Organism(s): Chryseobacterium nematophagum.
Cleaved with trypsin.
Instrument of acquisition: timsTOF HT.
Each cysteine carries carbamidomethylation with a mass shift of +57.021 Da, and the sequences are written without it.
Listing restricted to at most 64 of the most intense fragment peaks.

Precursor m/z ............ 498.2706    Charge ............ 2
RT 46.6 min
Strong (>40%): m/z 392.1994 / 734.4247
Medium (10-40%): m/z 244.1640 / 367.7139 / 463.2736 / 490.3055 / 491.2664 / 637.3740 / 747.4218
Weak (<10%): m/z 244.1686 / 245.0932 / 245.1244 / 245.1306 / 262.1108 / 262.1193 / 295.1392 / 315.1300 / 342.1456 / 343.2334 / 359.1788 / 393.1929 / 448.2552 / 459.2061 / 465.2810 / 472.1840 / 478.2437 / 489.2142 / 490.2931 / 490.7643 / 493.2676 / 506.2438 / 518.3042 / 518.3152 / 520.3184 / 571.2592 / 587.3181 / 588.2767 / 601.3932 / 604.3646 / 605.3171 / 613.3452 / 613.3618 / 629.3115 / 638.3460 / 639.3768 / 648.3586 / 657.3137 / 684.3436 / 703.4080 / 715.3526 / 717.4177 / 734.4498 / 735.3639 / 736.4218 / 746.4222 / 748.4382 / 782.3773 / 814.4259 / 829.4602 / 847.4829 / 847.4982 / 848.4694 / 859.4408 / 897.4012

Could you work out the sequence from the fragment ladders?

The 2+ precursor at m/z 498.2706 corresponds to a neutral mass of 994.527 Da.

y ions in order from the C-terminus, measured from water plus a proton (19.018):
y2 244.1640: +225.1462 = a gap that may be K + P (this step gives no order)
y3 343.2334: +99.0694 = V
y4 490.3055: +147.0721 = F
y5 637.3740: +147.0685 = F
y6 734.4247: +97.0507 = P
y7 848.4694: +114.0447 = N
Spacing between the final y ion and MH+: 147.06 = F

Beginning at a proton (1.007), read the b ions from the N-terminus:
b2 262.1193: +261.1120 = a gap that may be F + N (this step gives no order)
b4 506.2438: +244.1245 = a gap that may be F + P, or L/I + M (this step gives no order)

That gives FNPFFV<gap 225.1462>; these steps do not settle the rest.

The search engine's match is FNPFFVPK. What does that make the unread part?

Gap 225.1462 -> PK (225.148)
Peptide mass: 994.528 Da (calculated).

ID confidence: 99%
Explained peaks: 244.1640: y2 +PK; 343.2334: y3 +V; 490.3055: y4 +F; 637.3740: y5 +F; 734.4247: y6 +P; 367.7139: y6(2+); 848.4694: y7 +N; 262.1193: b2 +FN; 506.2438: b4 +PF; 245.0932: b2-17; 342.1456: b3-17; 489.2142: b4-17; 735.3639: b6-17; 478.2437: a4; 245.1306: internal PF; 392.1994: internal PFF; 491.2664: internal PFFV